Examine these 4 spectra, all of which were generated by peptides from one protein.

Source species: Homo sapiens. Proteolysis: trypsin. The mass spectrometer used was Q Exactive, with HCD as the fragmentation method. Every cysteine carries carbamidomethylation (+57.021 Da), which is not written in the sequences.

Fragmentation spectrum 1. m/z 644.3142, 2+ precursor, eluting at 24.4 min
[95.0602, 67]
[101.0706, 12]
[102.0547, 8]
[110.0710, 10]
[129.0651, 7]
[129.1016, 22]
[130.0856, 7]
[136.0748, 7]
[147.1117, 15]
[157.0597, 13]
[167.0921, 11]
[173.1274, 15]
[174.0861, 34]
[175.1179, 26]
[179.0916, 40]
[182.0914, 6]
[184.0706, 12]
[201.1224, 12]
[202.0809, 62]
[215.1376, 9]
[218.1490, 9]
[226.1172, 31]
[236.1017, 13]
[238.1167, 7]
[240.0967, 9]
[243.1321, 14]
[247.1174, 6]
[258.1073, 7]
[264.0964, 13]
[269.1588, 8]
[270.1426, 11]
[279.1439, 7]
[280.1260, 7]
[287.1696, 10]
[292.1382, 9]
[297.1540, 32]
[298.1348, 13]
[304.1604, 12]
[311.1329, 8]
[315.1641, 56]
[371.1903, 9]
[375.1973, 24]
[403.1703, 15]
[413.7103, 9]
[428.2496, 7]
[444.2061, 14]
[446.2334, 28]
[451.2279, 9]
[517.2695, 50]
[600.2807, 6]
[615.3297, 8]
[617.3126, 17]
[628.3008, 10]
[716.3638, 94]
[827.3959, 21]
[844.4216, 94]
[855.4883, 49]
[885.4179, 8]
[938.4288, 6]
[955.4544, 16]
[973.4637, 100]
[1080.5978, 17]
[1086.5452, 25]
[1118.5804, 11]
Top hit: NSLEQAQAAAER
Confidence: confident
Ions assigned: {"973.4637": "y9", "844.4216": "y8", "716.3638": "y7", "202.0809": "b2", "315.1641": "b3", "517.2695": "y5", "174.0861": "a2", "297.1540": "b3-H2O", "446.2334": "y4", "175.1179": "y1", "1086.5452": "y10", "375.1973": "y3", "827.3959": "y8-NH3", "955.4544": "y9-H2O", "173.1274": "int SL-CO", "243.1321": "int LE", "444.2061": "b4", "298.1348": "b3-NH3", "184.0706": "b2-H2O", "304.1604": "y2", "201.1224": "int SL", "101.0706": "imm. Q", "287.1696": "a3", "628.3008": "y6-NH3", "413.7103": "y8-H2O 2+", "215.1376": "int LE-CO", "240.0967": "int EQ-H2O", "371.1903": "int LEQ", "102.0547": "imm. E", "258.1073": "int EQ"}

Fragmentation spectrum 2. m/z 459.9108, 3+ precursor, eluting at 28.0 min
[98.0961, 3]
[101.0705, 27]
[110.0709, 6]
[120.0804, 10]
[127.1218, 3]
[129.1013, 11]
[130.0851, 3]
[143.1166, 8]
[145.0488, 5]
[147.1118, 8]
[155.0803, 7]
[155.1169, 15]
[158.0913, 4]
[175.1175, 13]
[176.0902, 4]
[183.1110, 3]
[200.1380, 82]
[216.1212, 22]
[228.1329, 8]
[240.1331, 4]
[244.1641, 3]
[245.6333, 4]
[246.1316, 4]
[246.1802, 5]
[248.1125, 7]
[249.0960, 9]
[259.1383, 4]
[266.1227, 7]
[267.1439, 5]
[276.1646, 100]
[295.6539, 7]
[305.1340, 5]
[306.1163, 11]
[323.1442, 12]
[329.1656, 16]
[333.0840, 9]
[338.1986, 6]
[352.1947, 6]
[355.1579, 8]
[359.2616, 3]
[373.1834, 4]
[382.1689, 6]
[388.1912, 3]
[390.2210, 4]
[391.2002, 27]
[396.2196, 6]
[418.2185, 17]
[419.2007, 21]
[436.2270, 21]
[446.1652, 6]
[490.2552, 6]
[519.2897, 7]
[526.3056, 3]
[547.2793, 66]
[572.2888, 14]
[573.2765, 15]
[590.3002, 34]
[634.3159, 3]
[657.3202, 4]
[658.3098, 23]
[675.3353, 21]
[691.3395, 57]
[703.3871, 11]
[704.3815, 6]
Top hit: QHGIPGLQGVDTR
Confidence: confident
Ions assigned: {"276.1646": "y2", "547.2793": "y5", "590.3002": "b6", "101.0705": "a1", "658.3098": "y6-NH3", "419.2007": "b4-NH3", "675.3353": "y6", "436.2270": "b4", "418.2185": "b4-H2O", "329.1656": "y6-H2O 2+", "573.2765": "b6-NH3", "572.2888": "b6-H2O", "175.1175": "y1", "323.1442": "b3", "306.1163": "b3-NH3", "703.3871": "b7", "249.0960": "b2-NH3", "295.6539": "b6 2+", "519.2897": "y10-H2O 2+", "266.1227": "b2", "155.0803": "int PG", "248.1125": "b2-H2O", "490.2552": "y4", "110.0709": "imm. H", "352.1947": "b7 2+", "396.2196": "int PGLQ", "305.1340": "b3-H2O", "267.1439": "b5 2+", "259.1383": "y2-NH3", "657.3202": "y6-H2O", "158.0913": "y1-NH3", "373.1834": "y3-H2O", "245.6333": "y4 2+"}

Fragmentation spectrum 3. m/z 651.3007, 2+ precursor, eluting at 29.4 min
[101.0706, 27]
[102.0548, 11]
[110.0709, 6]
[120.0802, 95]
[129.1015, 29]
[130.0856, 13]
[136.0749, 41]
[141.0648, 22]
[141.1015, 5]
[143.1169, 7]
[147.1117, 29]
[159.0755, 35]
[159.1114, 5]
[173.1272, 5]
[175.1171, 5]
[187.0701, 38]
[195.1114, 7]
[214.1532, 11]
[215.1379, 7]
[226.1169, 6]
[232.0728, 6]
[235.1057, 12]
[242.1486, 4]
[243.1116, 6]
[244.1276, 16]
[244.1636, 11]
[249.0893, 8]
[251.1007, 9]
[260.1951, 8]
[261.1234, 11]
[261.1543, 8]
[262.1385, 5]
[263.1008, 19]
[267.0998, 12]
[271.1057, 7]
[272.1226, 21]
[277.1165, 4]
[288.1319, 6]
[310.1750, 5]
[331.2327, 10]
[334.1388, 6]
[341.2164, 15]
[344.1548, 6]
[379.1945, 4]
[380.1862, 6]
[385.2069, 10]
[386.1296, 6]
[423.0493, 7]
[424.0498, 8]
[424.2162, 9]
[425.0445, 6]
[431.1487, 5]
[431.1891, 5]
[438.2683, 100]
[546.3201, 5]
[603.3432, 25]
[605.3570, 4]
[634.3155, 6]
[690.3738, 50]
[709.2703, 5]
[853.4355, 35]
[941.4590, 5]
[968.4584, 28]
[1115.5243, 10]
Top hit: GEFDYSGSQAIK
Confidence: confident
Ions assigned: {"120.0802": "imm. F", "690.3738": "y7", "136.0749": "imm. Y", "187.0701": "b2", "853.4355": "y8", "159.0755": "a2", "147.1117": "y1", "129.1015": "y1-H2O", "968.4584": "y9", "101.0706": "imm. Q", "603.3432": "y6", "263.1008": "int FD", "130.0856": "y1-NH3", "235.1057": "int FD-CO", "102.0548": "imm. E", "1115.5243": "y10", "331.2327": "y3", "251.1007": "int YS", "260.1951": "y2", "344.1548": "int GSQA", "334.1388": "b3", "546.3201": "y5", "431.1487": "b4-H2O", "277.1165": "int EF"}

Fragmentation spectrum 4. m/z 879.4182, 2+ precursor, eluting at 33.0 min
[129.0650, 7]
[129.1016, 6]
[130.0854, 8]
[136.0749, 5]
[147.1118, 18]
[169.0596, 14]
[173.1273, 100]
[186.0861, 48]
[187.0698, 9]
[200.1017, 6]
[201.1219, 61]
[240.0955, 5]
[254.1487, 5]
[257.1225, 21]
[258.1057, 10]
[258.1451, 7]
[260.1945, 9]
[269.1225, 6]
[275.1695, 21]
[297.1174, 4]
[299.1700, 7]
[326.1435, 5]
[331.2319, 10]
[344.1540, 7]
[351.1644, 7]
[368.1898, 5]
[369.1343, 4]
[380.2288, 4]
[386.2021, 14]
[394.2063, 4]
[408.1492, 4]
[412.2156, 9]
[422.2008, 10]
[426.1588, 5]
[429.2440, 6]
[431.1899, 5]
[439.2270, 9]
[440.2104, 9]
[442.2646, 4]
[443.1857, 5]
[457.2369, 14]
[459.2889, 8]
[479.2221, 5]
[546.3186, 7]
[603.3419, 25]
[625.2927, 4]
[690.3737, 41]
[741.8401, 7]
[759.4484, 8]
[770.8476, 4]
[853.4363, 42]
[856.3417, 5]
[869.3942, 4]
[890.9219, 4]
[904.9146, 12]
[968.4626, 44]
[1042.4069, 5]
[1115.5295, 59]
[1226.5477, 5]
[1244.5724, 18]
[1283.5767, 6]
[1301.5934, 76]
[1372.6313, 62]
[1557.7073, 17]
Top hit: SIGQAGEFDYSGSQAIK
Confidence: confident
Ions assigned: {"173.1273": "a2", "1301.5934": "y12", "1372.6313": "y13", "201.1219": "b2", "1115.5295": "y10", "186.0861": "int GQ", "968.4626": "y9", "853.4363": "y8", "690.3737": "y7", "603.3419": "y6", "257.1225": "int GQA", "147.1118": "y1", "1244.5724": "y11", "1557.7073": "y15", "169.0596": "int GE-H2O", "457.2369": "b5", "386.2021": "b4", "258.1057": "int AGE", "331.2319": "y3", "187.0698": "int GE", "260.1945": "y2", "439.2270": "b5-H2O", "440.2104": "b5-NH3", "459.2889": "y4", "130.0854": "y1-NH3", "546.3186": "y5", "258.1451": "b3", "299.1700": "int IGQ", "129.0650": "int AG", "344.1540": "int GSQA", "741.8401": "y14-H2O 2+", "129.1016": "y1-H2O", "200.1017": "int QA", "1283.5767": "y12-H2O", "429.2440": "a5", "136.0749": "imm. Y", "240.0955": "int AGE-H2O", "368.1898": "b4-H2O", "442.2646": "y4-NH3", "770.8476": "y15-NH3 2+", "625.2927": "b7-H2O"}

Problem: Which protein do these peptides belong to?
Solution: Multifunctional protein CAD (CAD, P27708).